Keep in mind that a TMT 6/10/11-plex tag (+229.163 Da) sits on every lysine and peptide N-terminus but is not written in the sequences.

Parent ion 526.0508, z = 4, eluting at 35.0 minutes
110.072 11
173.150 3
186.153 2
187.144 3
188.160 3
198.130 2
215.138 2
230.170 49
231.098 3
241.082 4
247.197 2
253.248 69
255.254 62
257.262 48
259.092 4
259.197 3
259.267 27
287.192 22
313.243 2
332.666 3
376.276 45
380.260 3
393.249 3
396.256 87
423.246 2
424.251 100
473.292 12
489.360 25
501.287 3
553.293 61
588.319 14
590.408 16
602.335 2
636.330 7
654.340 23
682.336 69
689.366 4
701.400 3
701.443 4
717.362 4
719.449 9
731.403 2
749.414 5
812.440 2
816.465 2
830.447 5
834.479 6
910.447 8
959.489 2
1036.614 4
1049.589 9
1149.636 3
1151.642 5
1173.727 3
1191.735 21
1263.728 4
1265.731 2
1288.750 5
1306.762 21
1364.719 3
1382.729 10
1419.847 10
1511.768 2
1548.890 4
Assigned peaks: 376.276 [y1] | 489.360 [y2] | 590.408 [y3] | 719.449 [y4] | 834.479 [y5] | 1191.735 [y6] | 1306.762 [y7] | 1419.847 [y8] | 1548.890 [y9] | 287.192 [b1] | 424.251 [b2] | 553.293 [b3] | 682.336 [b4] | 910.447 [b6] | 1382.729 [b8] | 1511.768 [b9] | 701.443 [y4-H2O] | 816.465 [y5-H2O] | 1173.727 [y6-H2O] | 1288.750 [y7-H2O] | 332.666 [b4-H2O 2+] | 1364.719 [b8-H2O] | 259.197 [a1] | 396.256 [a2] | 654.340 [a4] | 187.144 [int. TL-CO] | 215.138 [int. TL] | 231.098 [int. ET] | 241.082 [int. EE-H2O] | 259.092 [int. EE] | 473.292 [int. DK] | 588.319 [int. DKD] | 602.335 [int. KDE] | 701.400 [int. IDKD] | 717.362 [int. DKDE] | 110.072 [immonium H] | 230.170 [tag ion]
Best match: GHEEIDKDETLK
Estimated probability: 99%
Formula: C83[13C]12H156N19[15N]3O30
Theoretical neutral mass: 2100.1671 Da
Precursor error: +3.3 ppm
Share of listed intensity explained: 70%
Precursor neutral mass: 2100.174 Da
Residues the ladder does not order: none

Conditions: Sample source (organism): Lathyrus oleraceus subsp. oleraceus. Protein digestion was performed with trypsin. Acquisition instrument: Q Exactive.